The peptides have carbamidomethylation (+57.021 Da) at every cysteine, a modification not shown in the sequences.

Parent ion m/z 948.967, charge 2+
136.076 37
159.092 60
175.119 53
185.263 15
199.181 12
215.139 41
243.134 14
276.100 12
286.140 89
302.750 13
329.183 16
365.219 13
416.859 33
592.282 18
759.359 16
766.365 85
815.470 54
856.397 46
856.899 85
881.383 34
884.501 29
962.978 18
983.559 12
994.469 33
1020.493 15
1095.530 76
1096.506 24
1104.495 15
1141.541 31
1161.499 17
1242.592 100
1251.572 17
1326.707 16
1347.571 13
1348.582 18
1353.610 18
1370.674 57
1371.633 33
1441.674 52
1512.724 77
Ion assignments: 136.08 [immonium Y], 159.09 [immonium W], 175.12 [y1], 215.14 [TL internal], 286.14 [b3], 766.37 [y5], 881.38 [y6], 994.47 [y7], 1095.53 [y8], 1242.59 [y9], 1353.61 [y10-NH3], 1370.67 [y10], 1441.67 [y11], 1512.72 [y12]
Proposed sequence: GDLVAAQFTLDNQWYR (0.99)
Share of listed intensity explained: 57% | From protein: Staphylococcal nuclease domain-containing protein 1 (Tudor-SN, Q9W0S7) | Stretches of unproven order: G1-L3, N12-Y15

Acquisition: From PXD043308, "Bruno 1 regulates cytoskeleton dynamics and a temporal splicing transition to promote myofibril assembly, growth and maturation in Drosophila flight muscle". Sample species: Drosophila melanogaster. Cleavage enzyme: trypsin. The measurements used Q Exactive HF as the mass spectrometer and HCD for fragmentation.